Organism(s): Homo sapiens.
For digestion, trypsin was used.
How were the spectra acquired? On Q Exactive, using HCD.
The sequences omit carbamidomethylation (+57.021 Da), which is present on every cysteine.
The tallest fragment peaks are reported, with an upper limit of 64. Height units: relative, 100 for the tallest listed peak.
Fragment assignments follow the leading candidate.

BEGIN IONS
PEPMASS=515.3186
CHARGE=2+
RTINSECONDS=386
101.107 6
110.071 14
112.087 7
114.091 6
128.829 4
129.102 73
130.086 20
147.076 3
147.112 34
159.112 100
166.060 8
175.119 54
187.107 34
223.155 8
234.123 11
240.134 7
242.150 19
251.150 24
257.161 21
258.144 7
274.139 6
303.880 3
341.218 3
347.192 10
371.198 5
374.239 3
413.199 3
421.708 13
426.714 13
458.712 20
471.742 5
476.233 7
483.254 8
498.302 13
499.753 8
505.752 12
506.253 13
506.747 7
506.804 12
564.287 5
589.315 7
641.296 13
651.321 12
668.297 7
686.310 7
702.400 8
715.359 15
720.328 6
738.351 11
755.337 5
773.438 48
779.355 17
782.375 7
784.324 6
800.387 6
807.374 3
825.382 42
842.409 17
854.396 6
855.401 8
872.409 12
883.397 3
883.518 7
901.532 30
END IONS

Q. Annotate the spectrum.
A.
- a1, 101.107
- y1-H2O, 129.102
- y1-NH3, 130.086
- y1, 147.112
- y2-H2O, 258.144
- y3, 347.192
- y4, 476.233
- precursor-NH3(2+), 506.804
- y5, 589.315
- y6, 702.400
- y7, 773.438
- b8, 883.518
- y8, 901.532

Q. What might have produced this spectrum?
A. KKALIEAEK - 99%

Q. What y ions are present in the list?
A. y1, y3, y4, y5, y6, y7 and y8.

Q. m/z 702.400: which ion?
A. m/z: 702.400 | Ion: y6 | Description: the last 6 residues (LIEAEK), charge 1+